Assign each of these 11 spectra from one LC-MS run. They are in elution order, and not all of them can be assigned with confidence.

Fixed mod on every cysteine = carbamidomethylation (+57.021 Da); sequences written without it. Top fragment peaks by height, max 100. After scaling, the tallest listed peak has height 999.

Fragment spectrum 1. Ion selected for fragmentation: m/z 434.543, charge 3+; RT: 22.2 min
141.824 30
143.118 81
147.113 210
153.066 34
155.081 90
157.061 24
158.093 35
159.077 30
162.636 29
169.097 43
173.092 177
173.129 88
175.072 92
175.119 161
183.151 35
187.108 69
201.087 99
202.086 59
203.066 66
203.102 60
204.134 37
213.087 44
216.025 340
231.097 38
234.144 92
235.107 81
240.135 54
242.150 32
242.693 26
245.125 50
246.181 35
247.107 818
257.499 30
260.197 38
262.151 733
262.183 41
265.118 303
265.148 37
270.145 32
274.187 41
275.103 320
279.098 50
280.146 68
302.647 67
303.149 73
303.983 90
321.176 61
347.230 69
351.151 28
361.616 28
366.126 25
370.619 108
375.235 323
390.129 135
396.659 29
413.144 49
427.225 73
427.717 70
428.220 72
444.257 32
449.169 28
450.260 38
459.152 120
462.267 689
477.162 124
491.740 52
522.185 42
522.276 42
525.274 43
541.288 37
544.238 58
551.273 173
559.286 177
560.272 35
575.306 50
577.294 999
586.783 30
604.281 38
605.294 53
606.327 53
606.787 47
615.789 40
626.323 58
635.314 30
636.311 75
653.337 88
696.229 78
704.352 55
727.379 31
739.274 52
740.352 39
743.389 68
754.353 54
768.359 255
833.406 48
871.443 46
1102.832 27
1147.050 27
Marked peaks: 147.11 [y1 +K] | 260.20 [y2 +L] | 347.23 [y3 +S] | 606.33 [y5 +CV] | 743.39 [y6 +H] | 871.44 [y7 +Q] | 551.27 [y9 2+ +TE] | 615.79 [y10 2+ +E] | 201.09 [b2 +AE] | 427.23 [y7-H2O 2+] | 427.72 [y7-NH3 2+] | 491.74 [y8-H2O 2+] | 606.79 [y10-H2O 2+] | 173.09 [a2] | 428.22 [y7-NH3 2+ 13C]
Possible identities:
1. AETEQHCVSLK - fairly high, 90%
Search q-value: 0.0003
Organism: Bos taurus

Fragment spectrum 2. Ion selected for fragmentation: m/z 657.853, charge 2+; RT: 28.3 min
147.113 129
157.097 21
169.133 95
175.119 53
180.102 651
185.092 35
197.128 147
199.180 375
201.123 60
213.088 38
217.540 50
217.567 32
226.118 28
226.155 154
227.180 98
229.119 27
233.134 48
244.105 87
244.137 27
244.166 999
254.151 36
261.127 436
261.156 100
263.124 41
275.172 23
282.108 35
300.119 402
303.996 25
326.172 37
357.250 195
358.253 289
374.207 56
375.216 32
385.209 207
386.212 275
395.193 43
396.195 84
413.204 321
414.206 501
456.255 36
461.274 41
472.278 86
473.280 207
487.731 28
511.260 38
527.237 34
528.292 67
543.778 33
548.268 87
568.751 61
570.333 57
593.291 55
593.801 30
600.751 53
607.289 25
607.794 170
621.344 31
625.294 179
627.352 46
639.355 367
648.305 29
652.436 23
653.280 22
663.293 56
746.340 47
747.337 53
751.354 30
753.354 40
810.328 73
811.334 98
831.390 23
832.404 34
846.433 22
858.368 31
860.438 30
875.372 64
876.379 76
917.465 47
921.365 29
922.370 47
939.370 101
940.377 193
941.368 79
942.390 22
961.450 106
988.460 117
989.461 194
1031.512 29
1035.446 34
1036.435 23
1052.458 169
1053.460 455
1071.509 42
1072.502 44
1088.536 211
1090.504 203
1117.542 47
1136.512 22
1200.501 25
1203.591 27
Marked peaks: 147.11 [y1 +K] | 275.17 [y2 +Q] | 860.44 [y7] | 917.47 [y8 +G] | 1031.51 [y9 +N] | 1088.54 [y10 +G] | 227.18 [b2 +II] | 627.35 [y5-NH3] | 1071.51 [y10-NH3] | 199.18 [a2]
Possible identities:
1. IIGNGSEQQLQK - fairly high, 90%
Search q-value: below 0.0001
Organism: Bos taurus
Likely interfering peptide: LM[Oxidation]IEM[Oxidation]DGTENK (2+), giving 261.13 [b2] | 261.16 [y2] | 548.27 [y5] | 663.29 [y6] | 810.33 [y7] | 939.37 [y8] | 1052.46 [y9]

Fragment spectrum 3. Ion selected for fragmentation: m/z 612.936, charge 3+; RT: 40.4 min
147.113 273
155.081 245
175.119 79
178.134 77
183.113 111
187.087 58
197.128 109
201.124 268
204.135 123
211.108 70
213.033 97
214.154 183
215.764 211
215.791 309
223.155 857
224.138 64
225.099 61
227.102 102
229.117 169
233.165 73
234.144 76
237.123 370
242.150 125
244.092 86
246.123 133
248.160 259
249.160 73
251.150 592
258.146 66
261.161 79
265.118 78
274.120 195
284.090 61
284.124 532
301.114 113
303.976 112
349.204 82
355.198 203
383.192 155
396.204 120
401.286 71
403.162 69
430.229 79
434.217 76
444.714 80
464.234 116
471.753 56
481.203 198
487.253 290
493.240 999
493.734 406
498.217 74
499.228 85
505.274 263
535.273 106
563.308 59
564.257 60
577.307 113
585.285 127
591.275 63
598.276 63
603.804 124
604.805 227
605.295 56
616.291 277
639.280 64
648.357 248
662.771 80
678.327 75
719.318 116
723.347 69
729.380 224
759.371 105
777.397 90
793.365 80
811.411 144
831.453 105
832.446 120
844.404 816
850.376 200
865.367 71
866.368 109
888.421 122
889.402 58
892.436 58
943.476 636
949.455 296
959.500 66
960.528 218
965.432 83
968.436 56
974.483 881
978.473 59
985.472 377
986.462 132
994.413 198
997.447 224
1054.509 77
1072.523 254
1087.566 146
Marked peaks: 147.11 [y1 +K] | 248.16 [y2 +T] | 349.20 [y3 +T] | 464.23 [y4 +D] | 648.36 [y6 +AL] | 777.40 [y7 +E] | 892.44 [y8 +D] | 949.46 [y9 +G] | 274.12 [b2 +SW] | 403.16 [b3 +E] | 866.37 [y15-H2O 2+] | 246.12 [a2]
Possible identities:
1. SWEDNQQGDEALDTTK - fairly high, 90%
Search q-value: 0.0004
Organism: Bos taurus

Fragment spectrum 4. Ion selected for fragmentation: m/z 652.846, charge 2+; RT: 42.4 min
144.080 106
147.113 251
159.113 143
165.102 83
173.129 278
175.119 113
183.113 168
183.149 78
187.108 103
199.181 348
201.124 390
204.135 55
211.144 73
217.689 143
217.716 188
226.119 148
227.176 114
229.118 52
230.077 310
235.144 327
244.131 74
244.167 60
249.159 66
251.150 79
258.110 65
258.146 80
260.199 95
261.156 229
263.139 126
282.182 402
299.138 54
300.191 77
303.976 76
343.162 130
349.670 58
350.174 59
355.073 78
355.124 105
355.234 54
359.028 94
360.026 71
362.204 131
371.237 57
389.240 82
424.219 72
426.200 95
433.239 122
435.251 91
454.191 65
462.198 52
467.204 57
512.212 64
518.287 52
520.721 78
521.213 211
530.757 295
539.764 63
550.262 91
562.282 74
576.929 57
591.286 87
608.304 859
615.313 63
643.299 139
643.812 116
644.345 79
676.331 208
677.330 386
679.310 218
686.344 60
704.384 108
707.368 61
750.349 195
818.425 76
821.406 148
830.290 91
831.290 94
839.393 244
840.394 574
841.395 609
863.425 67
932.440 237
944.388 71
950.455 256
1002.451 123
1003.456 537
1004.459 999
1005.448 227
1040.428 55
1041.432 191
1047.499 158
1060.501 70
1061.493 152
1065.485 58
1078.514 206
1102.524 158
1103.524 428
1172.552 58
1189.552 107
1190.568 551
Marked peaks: 147.11 [y1 +K] | 261.16 [y2 +N] | 424.22 [y3 +Y] | 608.30 [y5 +PS] | 707.37 [y6 +V] | 821.41 [y7 +N] | 950.46 [y8 +E] | 1078.51 [y9 +Q] | 539.76 [y9 2+] | 227.18 [b2 +LL] | 355.23 [b3 +Q] | 244.13 [y2-NH3] | 932.44 [y8-H2O] | 1060.50 [y9-H2O] | 1061.49 [y9-NH3] | 530.76 [y9-H2O 2+] | 199.18 [a2] | 343.16 [internal-ENV] | 462.20 [internal-PSYN]
Possible identities:
1. LLQENVPSYNK - high, 99%
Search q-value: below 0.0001
Organism: Bos taurus
Likely interfering peptide: ISVYYNEATGGK (2+), giving 201.12 [b2] | 204.14 [y2] | 300.19 [b3] | 362.20 [y4] | 433.24 [y5] | 562.28 [y6] | 839.39 [y8] | 1002.45 [y9]

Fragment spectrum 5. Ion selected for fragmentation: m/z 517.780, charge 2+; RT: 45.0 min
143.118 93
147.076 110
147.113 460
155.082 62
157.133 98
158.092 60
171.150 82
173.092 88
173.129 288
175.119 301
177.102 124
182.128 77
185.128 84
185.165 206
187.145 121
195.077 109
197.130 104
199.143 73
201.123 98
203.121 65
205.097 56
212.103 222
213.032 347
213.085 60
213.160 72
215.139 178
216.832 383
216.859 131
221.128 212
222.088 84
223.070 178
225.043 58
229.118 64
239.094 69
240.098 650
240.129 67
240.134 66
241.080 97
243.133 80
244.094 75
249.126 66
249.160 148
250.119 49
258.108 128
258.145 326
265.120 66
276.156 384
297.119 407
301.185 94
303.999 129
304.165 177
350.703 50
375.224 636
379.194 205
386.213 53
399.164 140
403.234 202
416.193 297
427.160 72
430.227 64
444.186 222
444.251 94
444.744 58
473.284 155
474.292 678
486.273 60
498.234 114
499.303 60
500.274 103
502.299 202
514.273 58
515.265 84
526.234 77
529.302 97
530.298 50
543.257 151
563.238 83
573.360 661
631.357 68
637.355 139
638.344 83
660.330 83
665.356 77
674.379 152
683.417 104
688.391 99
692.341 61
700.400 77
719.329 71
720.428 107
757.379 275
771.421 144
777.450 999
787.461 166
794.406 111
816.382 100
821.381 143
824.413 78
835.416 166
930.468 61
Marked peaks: 147.11 [y1 +K] | 276.16 [y2 +E] | 375.22 [y3 +V] | 474.29 [y4 +V] | 573.36 [y5 +V] | 720.43 [y6 +F] | 777.45 [y7 +G] | 258.11 [b2 +EQ] | 660.33 [b6] | 258.15 [y2-H2O] | 444.25 [y8-H2O 2+] | 444.74 [y8-NH3 2+] | 240.10 [b2-H2O] | 241.08 [b2-NH3] | 297.12 [b3-H2O] | 444.19 [b4-H2O] | 543.26 [b5-H2O] | 304.17 [internal-GFV] | 403.23 [internal-GFVV]
Possible identities:
1. EQGFVVVEK - high, 99%
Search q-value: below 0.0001
Organism: Bos taurus

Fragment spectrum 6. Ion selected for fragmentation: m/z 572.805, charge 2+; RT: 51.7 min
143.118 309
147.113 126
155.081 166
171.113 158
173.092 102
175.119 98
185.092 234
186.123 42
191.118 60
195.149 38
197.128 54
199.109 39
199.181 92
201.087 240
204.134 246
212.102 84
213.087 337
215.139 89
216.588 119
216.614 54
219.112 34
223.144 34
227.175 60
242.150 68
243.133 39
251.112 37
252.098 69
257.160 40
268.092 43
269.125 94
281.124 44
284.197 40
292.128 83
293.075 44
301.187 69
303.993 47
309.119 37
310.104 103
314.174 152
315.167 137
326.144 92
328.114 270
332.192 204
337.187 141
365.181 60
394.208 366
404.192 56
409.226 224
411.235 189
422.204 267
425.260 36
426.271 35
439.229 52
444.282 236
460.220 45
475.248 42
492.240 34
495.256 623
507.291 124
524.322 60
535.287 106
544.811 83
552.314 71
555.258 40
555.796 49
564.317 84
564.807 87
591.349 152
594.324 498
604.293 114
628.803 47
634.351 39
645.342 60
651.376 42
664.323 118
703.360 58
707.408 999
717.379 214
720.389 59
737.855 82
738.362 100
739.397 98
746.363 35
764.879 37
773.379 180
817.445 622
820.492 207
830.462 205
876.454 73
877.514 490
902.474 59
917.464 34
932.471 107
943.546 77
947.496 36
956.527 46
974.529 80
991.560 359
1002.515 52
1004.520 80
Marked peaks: 147.11 [y1 +K] | 204.13 [y2 +G] | 301.19 [y3 +P] | 645.34 [y6 +LCA] | 902.47 [y9 +ASV] | 243.13 [b2 +EI] | 314.17 [b3 +A] | 773.38 [b7] | 186.12 [y2-H2O] | 215.14 [a2]
Possible identities:
1. EIASVLCAPGK - fairly high, 90%
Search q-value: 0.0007
Organism: Bos taurus
Likely interfering peptide: GPNGLLVYQGK (2+), giving 155.08 [b2] | 269.13 [b3] | 326.14 [b4] | 332.19 [y3] | 439.23 [b5] | 495.26 [y4] | 552.31 [b6] | 594.32 [y5] | 707.41 [y6] | 820.49 [y7] | 877.51 [y8] | 991.56 [y9]

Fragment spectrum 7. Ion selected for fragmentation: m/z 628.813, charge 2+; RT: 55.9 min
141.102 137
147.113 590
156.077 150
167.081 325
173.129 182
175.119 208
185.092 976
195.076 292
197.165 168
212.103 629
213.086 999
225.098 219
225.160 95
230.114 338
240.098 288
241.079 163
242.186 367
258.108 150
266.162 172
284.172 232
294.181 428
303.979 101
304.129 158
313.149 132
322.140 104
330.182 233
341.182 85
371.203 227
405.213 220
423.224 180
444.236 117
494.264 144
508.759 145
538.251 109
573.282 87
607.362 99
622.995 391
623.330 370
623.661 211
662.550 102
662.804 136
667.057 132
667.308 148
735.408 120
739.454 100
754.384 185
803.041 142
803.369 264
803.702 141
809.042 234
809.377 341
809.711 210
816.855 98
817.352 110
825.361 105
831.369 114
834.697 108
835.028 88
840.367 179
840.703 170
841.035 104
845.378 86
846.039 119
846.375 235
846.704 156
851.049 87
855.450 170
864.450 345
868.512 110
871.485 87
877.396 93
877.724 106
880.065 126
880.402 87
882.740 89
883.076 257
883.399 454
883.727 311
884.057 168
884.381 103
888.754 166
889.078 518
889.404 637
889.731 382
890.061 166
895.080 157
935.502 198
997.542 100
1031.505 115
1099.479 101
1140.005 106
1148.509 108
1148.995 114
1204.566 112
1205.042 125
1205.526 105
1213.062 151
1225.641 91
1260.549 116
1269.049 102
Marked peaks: 147.11 [y1 +K] | 294.18 [y2 +F] | 423.22 [y3 +E] | 494.26 [y4 +A] | 735.41 [y6 +QI] | 864.45 [y7 +E] | 935.50 [y8 +A] | 322.14 [b3 +SFS] | 405.21 [y3-H2O] | 304.13 [b3-H2O]
Possible identities:
1. SFSAEQIAEFK - medium, 65%
2. ASYAEQLSM[Oxidation]LK - very low, 25%

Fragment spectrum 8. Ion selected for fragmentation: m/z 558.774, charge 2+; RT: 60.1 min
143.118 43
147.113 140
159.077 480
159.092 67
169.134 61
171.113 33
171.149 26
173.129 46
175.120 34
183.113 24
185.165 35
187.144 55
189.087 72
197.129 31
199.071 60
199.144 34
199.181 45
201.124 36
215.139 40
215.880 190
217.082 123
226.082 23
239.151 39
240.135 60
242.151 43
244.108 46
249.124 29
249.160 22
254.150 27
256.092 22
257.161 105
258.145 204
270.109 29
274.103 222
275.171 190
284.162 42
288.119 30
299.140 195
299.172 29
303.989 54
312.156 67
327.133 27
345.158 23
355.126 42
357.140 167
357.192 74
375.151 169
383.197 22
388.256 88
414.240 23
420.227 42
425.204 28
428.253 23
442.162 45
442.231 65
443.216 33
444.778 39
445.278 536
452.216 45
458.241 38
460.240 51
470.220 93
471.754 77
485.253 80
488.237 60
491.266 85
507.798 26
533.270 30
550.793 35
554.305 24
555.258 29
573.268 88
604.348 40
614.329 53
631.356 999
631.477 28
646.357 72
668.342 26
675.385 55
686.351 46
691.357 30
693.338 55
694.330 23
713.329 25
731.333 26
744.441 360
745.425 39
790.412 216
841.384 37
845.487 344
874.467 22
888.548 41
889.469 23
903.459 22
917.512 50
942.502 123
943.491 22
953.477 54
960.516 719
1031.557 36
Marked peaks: 147.11 [y1 +K] | 420.23 [y3 +CL] | 491.27 [y4 +A] | 604.35 [y5 +I] | 675.39 [y6 +A] | 790.41 [y7 +D] | 953.48 [y8 +Y] | 327.13 [b2 +YY] | 442.16 [b3 +D] | 299.14 [a2]
Possible identities:
1. YYDAIACLK - fairly high, 90%
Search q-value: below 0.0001
Organism: Bos taurus
Likely interfering peptide: ENEVLEAWK (2+), giving 533.27 [y4] | 646.36 [y5] | 745.43 [y6] | 874.47 [y7]

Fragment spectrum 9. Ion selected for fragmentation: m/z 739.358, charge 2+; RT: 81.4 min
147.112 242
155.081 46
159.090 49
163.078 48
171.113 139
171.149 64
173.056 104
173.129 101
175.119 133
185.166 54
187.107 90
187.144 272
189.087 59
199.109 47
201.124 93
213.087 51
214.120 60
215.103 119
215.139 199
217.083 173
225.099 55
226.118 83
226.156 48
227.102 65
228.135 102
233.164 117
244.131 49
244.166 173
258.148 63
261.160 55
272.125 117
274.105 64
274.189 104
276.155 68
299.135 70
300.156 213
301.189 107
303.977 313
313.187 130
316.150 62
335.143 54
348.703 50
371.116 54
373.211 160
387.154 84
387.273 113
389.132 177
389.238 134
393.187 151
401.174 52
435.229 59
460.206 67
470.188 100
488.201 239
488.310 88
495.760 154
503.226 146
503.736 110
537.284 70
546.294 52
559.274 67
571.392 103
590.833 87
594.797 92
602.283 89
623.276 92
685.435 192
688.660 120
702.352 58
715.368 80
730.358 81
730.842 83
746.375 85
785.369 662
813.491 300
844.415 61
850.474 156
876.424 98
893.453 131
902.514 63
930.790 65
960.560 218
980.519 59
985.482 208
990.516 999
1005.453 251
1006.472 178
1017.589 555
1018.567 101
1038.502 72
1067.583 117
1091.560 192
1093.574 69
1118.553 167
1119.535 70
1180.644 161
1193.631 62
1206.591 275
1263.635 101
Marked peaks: 147.11 [y1 +K] | 276.16 [y2 +E] | 389.24 [y3 +L] | 488.31 [y4 +V] | 893.45 [y7 +FEE] | 990.52 [y8 +P] | 495.76 [y8 2+] | 1091.56 [y9 +T] | 546.29 [y9 2+] | 1206.59 [y10 +D] | 173.06 [b2 +GD] | 272.13 [b3 +V] | 387.15 [b4 +D] | 488.20 [b5 +T] | 258.15 [y2-H2O] | 876.42 [y7-NH3] | 537.28 [y9-H2O 2+] | 594.80 [y10-H2O 2+] | 470.19 [b5-H2O] | 244.13 [a3] | 460.21 [a5] | 730.36 [p-H2O 2+] | 730.84 [p-NH3 2+] | 316.15 [internal-VDT] | 602.28 [internal-PFEEV] | 715.37 [internal-PFEEVL]
Possible identities:
1. GDVDTPFEEVLEK - high, 99%
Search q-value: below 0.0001
Organism: Bos taurus
Likely interfering peptide: EEHVQGPVELLSIPEDAPEK (3+), giving 373.21 [y3] | 559.27 [y5] | 623.28 [b5] | 785.37 [y7] | 985.48 [y9] | 1118.55 [b10]

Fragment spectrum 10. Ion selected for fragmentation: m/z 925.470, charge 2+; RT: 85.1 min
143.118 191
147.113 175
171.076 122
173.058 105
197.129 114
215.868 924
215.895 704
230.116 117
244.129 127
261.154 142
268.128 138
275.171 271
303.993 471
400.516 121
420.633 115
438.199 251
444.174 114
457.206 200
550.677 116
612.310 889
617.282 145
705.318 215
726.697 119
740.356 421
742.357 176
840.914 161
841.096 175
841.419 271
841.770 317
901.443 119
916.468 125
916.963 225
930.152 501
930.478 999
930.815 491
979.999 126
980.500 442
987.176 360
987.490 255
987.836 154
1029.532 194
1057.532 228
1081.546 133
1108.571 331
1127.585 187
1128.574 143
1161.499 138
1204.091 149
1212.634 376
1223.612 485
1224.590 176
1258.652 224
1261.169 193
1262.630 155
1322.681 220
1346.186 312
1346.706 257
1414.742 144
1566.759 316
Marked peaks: 147.11 [y1 +K] | 261.15 [y2 +N] | 980.50 [y8] | 1108.57 [y9 +Q] | 1223.61 [y10 +D] | 612.31 [y10 2+] | 1322.68 [y11 +V] | 1566.76 [y13 +DE] | 742.36 [b7] | 244.13 [y2-NH3] | 143.12 [a2] | 916.47 [p-H2O 2+] | 916.96 [p-NH3 2+]
Possible identities:
1. GLIDEVDQDFTSRINK - fairly high, 90%
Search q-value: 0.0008
Organism: Bos taurus

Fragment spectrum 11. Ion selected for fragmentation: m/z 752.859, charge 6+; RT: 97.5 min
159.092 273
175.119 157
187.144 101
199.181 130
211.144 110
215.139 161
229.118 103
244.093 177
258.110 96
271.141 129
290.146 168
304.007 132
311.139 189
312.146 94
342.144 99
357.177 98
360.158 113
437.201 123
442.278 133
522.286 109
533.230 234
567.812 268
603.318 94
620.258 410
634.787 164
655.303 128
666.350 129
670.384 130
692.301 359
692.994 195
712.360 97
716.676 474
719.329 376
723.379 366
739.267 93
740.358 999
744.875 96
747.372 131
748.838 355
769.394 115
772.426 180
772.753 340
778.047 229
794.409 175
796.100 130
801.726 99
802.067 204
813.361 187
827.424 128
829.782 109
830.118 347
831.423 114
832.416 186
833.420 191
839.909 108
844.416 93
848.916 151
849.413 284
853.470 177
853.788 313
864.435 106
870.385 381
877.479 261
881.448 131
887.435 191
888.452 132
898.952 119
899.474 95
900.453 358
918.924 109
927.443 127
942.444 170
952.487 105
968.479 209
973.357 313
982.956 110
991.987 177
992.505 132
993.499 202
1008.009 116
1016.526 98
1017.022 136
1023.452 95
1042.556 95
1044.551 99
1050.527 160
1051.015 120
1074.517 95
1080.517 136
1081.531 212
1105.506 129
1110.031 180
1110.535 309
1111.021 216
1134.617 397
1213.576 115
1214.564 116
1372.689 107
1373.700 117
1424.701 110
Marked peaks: 175.12 [y1 +R] | 603.32 [y5] | 827.42 [y7 +SH] | 942.44 [y8 +D] | 1105.51 [y9 +Y] | 634.79 [y10 2+ +Y] | 692.30 [y11 2+ +D] | 748.84 [y12 2+ +L] | 813.36 [y13 2+ +E] | 870.39 [y14 2+ +N] | 655.30 [b17 3+] | 692.99 [b18 3+ +I] | 1074.52 [b19 2+ +A] | 716.68 [b19 3+] | 1110.03 [b20 2+ +A] | 740.36 [b20 3+] | 778.05 [b21 3+ +I] | 801.73 [b22 3+ +A] | 844.42 [b23 3+ +Q] | 887.44 [b24 3+ +E] | 342.14 [b6-H2O 2+] | 357.18 [internal-VEQ] | 802.07 [b22 3+ 13C] | 1110.54 [b20 2+ 13C]
Possible identities:
1. HEAFESDLAAHQDRVEQIAAIAQELNELDYYDSHNVNTR - fairly high, 90%
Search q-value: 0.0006
Organism: Bos taurus
Likely interfering peptide: GVNWAAFHPTMPLIVSGADDR (3+), giving 271.14 [b3] | 290.15 [y2] | 533.23 [y5] | 719.33 [y7] | 832.42 [y8] | 1042.56 [y10]

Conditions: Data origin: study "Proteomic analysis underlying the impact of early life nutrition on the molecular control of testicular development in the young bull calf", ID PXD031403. The sample derives from Bos taurus. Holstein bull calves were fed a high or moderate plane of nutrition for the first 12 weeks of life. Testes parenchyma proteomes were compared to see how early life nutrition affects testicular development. Enzyme used for proteolysis: trypsin. Tandem mass spectra were obtained on Q Exactive by means of HCD fragmentation.